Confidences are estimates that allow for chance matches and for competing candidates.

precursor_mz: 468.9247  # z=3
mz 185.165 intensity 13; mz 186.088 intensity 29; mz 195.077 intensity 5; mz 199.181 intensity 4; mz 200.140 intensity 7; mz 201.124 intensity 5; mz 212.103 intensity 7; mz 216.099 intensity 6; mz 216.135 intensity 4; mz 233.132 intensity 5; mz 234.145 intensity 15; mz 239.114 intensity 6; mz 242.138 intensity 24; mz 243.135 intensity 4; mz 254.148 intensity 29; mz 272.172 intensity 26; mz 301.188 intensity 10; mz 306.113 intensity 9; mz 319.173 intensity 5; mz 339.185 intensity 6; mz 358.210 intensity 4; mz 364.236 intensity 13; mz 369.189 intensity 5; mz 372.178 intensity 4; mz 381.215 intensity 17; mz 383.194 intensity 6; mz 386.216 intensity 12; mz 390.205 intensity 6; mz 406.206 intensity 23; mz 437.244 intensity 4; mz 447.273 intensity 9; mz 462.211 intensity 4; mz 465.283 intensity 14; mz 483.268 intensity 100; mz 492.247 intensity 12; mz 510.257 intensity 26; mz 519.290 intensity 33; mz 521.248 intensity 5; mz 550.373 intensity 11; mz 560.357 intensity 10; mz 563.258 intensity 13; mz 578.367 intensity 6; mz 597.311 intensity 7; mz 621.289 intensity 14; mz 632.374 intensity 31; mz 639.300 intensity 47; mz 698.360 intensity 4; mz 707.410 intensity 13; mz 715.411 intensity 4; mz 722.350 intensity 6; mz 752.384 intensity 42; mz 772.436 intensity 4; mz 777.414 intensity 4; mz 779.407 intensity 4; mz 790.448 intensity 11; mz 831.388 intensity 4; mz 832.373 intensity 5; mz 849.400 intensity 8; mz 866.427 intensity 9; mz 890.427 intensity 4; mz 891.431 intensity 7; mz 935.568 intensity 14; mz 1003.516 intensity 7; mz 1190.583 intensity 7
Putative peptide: LLHTIETNPNPR, firm, 99%
Modified residues: none; Molecular formula: C61H101N19O19; Theoretical neutral mass: 1403.7521 Da; Matched intensity: 33%; Bond coverage: 8 of 11; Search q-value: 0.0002; Source protein: Autophagy-related protein 18 (ATG18, P43601); Protein positions: 123-134; Organism: Saccharomyces cerevisiae; Precursor neutral mass: 1403.752 Da
What each peak is:
  199.181 a2
  242.138 y4++
  272.172 y2
  364.236 b3
  369.189 y3-NH3
  386.216 y3
  447.273 b4-H2O
  465.283 b4
  483.268 y4
  550.373 a5
  560.357 b5-H2O
  578.367 b5
  597.311 y5
  698.360 y6
  707.410 b6
  790.448 b7-H2O

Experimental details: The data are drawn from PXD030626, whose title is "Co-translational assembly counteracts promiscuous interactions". Sample origin: Saccharomyces cerevisiae. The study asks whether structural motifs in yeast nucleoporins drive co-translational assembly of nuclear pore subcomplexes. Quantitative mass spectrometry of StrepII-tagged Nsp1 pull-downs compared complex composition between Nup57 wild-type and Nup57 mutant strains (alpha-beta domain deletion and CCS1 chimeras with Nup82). Conditions of this sample: material: affinity pull-down eluate. Digestion protease: trypsin. Data acquired on Orbitrap Fusion Lumos. Where isotope peaks gave a fragment's charge, it was converted to its singly charged m/z.